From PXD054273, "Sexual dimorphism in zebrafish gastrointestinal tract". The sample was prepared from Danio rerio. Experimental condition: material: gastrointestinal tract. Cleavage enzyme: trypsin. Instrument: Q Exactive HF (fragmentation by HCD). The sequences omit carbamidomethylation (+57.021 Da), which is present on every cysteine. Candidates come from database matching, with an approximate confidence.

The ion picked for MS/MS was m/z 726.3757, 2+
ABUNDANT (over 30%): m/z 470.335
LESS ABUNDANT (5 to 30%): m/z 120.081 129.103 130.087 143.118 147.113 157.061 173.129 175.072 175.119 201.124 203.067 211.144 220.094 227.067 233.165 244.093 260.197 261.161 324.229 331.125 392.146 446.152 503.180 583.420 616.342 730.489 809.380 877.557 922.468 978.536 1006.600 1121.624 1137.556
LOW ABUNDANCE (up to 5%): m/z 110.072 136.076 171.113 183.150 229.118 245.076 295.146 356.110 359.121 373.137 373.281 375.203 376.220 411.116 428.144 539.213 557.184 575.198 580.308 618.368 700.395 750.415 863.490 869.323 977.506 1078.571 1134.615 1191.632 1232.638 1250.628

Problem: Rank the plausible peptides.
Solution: SDQDEFFIPLIK (99%)

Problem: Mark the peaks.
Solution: 147.11 -> y1; 260.20 -> y2; 373.28 -> y3; 470.34 -> y4; 583.42 -> y5; 730.49 -> y6; 877.56 -> y7; 1006.60 -> y8; 1121.62 -> y9; 203.07 -> b2; 331.13 -> b3; 446.15 -> b4; 575.20 -> b5; 129.10 -> y1-H2O; 130.09 -> y1-NH3; 616.34 -> y10-H2O++; 428.14 -> b4-H2O; 557.18 -> b5-H2O; 175.07 -> a2; 183.15 -> IP-CO internal; 211.14 -> IP internal; 227.07 -> DE-H2O internal; 233.17 -> FI-CO internal; 244.09 -> DQ internal; 245.08 -> DE internal; 261.16 -> FI internal; 295.15 -> FF internal; 324.23 -> IPL internal; 359.12 -> DQD internal; 373.14 -> QDE internal; 392.15 -> DEF internal; 539.21 -> DEFF internal; 120.08 -> imm(F)

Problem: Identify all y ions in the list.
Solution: y1, y2, y3, y4, y5, y6, y7, y8 and y9.

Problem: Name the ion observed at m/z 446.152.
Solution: That's b4 at m/z 446.152, in other words the first 4 residues (SDQD), charge 1+.

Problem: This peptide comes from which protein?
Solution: THO complex subunit 2 (thoc2, F1QXF4), residues 219 to 230.

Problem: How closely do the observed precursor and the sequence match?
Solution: Computed m/z 726.3745, giving +1.7 ppm error.